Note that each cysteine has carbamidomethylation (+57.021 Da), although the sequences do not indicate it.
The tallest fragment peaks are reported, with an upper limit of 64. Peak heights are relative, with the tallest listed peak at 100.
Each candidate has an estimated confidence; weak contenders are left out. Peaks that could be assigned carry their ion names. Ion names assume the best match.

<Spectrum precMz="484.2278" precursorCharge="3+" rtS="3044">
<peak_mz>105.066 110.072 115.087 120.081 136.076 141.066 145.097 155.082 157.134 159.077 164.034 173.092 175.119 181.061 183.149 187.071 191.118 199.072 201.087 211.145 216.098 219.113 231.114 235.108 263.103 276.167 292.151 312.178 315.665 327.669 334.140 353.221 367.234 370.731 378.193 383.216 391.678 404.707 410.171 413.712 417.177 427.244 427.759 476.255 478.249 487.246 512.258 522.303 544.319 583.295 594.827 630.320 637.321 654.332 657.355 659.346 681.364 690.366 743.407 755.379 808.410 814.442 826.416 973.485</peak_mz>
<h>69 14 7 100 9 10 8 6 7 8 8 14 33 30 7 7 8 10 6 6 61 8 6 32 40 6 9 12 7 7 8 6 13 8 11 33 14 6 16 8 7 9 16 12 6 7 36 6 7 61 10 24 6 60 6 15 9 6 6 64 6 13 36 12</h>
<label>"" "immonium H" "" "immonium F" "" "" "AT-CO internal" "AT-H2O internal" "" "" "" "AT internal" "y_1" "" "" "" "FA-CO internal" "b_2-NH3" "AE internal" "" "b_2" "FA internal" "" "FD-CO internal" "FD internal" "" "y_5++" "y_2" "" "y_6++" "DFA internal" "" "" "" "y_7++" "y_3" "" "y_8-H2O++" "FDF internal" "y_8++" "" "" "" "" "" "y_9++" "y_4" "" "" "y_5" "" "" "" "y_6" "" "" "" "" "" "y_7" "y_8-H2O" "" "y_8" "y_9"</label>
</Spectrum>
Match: SQFDFATAAEAHR
Probability correct: 0.99
Mods: none
Formula: C63H91N19O21
Share of listed intensity explained: 65%
Bonds covered: 10 of 12
Observed mass: 1449.662 Da
Stretches of unproven order: S1-Q2, F3-D4

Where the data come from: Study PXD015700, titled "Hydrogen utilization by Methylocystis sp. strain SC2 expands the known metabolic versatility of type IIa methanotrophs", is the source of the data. Sample: Methylocystis hydrogenophila. Experimental condition: strain: SC2; material: cells. Digestion enzyme: trypsin. The instrument in this experiment was Q Exactive.